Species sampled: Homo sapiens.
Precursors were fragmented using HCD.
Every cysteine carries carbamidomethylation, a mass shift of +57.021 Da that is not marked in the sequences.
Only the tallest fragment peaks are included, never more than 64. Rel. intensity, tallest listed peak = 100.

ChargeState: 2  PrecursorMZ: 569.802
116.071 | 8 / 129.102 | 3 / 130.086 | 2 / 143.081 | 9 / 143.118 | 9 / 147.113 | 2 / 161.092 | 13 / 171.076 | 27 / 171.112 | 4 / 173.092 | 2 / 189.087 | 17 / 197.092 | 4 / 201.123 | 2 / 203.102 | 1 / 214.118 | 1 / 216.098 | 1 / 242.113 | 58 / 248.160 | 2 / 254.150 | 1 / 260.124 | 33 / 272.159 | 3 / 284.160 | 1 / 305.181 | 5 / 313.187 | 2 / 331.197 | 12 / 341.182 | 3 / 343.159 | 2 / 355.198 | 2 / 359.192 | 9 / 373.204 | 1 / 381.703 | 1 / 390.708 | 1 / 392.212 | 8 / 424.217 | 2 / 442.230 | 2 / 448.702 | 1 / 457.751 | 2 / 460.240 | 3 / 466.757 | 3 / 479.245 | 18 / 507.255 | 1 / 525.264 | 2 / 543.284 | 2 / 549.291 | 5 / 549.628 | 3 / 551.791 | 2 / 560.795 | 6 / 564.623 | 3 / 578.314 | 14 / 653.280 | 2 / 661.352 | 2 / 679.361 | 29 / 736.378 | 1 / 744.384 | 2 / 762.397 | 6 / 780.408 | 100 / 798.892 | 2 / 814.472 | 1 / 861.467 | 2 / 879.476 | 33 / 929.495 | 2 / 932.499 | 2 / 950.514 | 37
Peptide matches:
1. STAVTTVSSGTK (high, 99%)
Chemical formula: C46H83N13O20; Matched intensity: 88%; Backbone bonds with an ion: 10 of 11
Fragment matches: 129.102 [y1-18], 130.086 [y1-17], 143.118 [int(AV-28)], 147.113 [y1], 161.092 [a2], 171.076 [b2-18], 171.112 [int(AV)], 173.092 [int(TA)], 189.087 [b2], 201.123 [int(VT)], 203.102 [int(TT)], 242.113 [b3-18], 248.160 [y2], 254.150 [int(TAV-18)], 260.124 [b3], 272.159 [int(TAV)], 305.181 [y3], 331.197 [a4], 341.182 [b4-18], 359.192 [b4], 381.703 [y8-18^2], 390.708 [y8^2], 392.212 [y4], 442.230 [b5-18], 460.240 [b5], 466.757 [y10-18^2], 479.245 [y5], 560.795 [parent-18^2], 578.314 [y6], 661.352 [y7-18], 679.361 [y7], 762.397 [y8-18], 780.408 [y8], 861.467 [y9-18], 879.476 [y9], 932.499 [y10-18], 950.514 [y10]